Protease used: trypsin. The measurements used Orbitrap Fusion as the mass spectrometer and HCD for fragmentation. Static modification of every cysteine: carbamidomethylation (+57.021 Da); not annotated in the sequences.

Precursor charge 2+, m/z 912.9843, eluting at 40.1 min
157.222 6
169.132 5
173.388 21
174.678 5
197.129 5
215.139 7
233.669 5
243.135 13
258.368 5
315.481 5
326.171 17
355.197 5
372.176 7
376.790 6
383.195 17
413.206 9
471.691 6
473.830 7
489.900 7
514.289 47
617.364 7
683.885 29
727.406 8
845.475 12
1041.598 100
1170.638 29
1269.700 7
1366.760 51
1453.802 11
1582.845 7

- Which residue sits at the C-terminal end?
  Arginine, symbol R.

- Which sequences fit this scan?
  IEESPVEPVDIVETLR, probability 0.99

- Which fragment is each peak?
  y(5)+ = 617.364, y(7)+ = 845.475, y(9)+ = 1041.598, y(10)+ = 1170.638, y(11)+ = 1269.700, y(12)+ = 1366.760, y(12)++ = 683.885, y(13)+ = 1453.802, y(13)++ = 727.406, y(14)+ = 1582.845, b(2)+ = 243.135, b(3)+ = 372.176, a(2)+ = 215.139, int PV-CO = 169.132, int PV = 197.129, int PVE = 326.171, int ESPV = 413.206

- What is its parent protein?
  Inositol-3-phosphate synthase (ino1, A0A0D8FT57), residues 108 to 123.

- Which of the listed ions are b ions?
  b2 and b3.